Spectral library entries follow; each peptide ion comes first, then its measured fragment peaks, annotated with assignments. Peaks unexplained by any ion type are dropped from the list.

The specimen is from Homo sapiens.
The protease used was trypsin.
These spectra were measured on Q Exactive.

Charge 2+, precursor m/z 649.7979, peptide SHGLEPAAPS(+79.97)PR
```
438.249	0.14 <y4-H3PO4>
524.246	0.33 <b5>
536.226	0.06 <y4>
557.288	0.10 <y11-H3PO4 2+>
600.809	0.19 <parent-H3PO4 2+>
606.284	0.05 <y11 2+>
677.369	0.78 <y7-H3PO4>
763.371	0.07 <b8>
775.350	0.21 <y7>
806.414	0.19 <y8-H3PO4>
919.500	0.13 <y9-H3PO4>
929.442	0.05 <b10-H3PO4>
976.521	1.00 <y10-H3PO4>
1074.502	0.18 <y10>
```
P(correct): 0.99

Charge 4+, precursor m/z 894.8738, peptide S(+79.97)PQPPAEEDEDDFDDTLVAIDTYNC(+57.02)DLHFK
```
395.194	0.10 <internal PPAE>
427.185	0.05 <internal PAEE>
560.283	0.04 <b6-H3PO4>
599.273	0.02 <y9 2+>
639.263	0.19 <internal PPAEED>
689.325	0.06 <b7-H3PO4>
748.845	0.13 <y12 2+>
787.307	0.10 <b7>
798.376	0.14 <y13 2+>
818.373	0.11 <b8-H3PO4>
854.926	0.02 <y14 2+>
905.447	0.02 <y15 2+>
933.419	0.22 <y7>
1011.454	0.04 <y17-H2O 2+>
1020.473	0.07 <y17 2+>
1031.385	0.05 <b9>
1062.438	0.04 <b10-H3PO4>
1096.490	0.20 <y8>
1197.541	0.31 <y9>
1294.550	0.09 <y10-H2O>
1312.566	0.97 <y10>
1390.462	0.20 <b12>
1425.648	0.48 <y11>
1496.687	1.00 <y12>
1595.756	0.31 <y13>
```
P(correct): 0.99